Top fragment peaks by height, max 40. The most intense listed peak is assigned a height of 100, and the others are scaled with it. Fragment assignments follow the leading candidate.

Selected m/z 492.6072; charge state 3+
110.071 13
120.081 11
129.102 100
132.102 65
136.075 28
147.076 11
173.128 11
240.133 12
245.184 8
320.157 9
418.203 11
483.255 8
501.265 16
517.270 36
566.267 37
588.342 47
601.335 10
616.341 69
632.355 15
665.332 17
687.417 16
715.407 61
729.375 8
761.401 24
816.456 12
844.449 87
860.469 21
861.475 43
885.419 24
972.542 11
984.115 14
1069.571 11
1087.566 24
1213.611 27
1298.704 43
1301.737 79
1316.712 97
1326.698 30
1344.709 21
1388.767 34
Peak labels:
* 132.102 = y1 +L
* 245.184 = y2 +L
* 632.355 = y6
* 761.401 = y7 +E
* 860.469 = y8 +V
* 1301.737 = y12
* 1388.767 = y13 +S
* 418.203 = b4
* 517.270 = b5 +V
* 616.341 = b6 +V
* 715.407 = b7 +V
* 844.449 = b8 +E
* 972.542 = b9 +K
* 1087.566 = b10 +D
* 1344.709 = b13 +GSL
* 1213.611 = b12-H2O
* 1326.698 = b13-H2O
* 147.076 = a2
* 588.342 = a6
* 687.417 = a7
* 816.456 = a8
* 1316.712 = a13
What it could be:
  SSSRVVVEKDGSLL: 99%
Calculated mass: 1474.7991 Da
Share of listed intensity explained: 66%
Protein: Sidekick cell adhesion molecule 1 (SDK1, F1MFI5)
Taxon: Bos taurus
Observed mass: 1474.800 Da

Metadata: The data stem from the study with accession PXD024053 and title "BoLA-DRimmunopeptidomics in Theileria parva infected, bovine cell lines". Species sampled: Bos taurus. The spectra come from peptides that were not subjected to protease digestion.